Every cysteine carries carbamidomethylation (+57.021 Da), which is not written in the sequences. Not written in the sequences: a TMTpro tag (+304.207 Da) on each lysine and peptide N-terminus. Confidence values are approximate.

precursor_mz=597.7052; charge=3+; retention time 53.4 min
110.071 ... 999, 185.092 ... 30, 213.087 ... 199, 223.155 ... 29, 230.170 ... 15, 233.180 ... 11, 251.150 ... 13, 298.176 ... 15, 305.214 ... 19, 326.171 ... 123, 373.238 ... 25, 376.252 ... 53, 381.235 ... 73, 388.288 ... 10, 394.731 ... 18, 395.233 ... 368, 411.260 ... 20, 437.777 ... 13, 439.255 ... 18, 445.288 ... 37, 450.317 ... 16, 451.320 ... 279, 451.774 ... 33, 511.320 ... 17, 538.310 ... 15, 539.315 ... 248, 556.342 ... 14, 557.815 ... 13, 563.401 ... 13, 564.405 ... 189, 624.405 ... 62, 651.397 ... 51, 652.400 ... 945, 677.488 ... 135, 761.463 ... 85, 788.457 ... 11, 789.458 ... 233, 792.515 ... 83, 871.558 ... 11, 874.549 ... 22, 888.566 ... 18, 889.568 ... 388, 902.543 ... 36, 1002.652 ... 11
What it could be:
1. AYLHIPDIIK [99%]
Theoretical neutral mass: 1790.0951 Da; Mass error: -0.8 ppm; Backbone bonds with an ion: 9 of 9; Precursor neutral mass: 1790.094 Da; Termini: one end was not made by the enzyme
Ions assigned: 110.071 (imm(H)); 185.092 (internal-PD-CO); 213.087 (internal-PD); 223.155 (internal-LH-CO); 251.150 (internal-LH); 305.214 (intact tag); 326.171 (internal-IPD); 376.252 (b1); 395.233 (b4²⁺); 439.255 (internal-IPDI); 445.288 (y5²⁺); 451.320 (y1); 451.774 (b5²⁺); 511.320 (a2); 539.315 (b2); 557.815 (b7²⁺); 564.405 (y2); 624.405 (a3); 652.400 (b3); 677.488 (y3); 761.463 (a4); 789.458 (b4); 792.515 (y4); 871.558 (y5-H2O); 874.549 (a5); 889.568 (y5); 902.543 (b5); 1002.652 (y6)

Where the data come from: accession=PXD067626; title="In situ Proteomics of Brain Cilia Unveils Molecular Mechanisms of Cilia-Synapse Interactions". Taxon: Mus musculus. Recorded for this sample: extract: streptavidin-enriched biotinylated proteins; fraction: fraction 6. enzyme=trypsin. How were the ions fragmented? By HCD.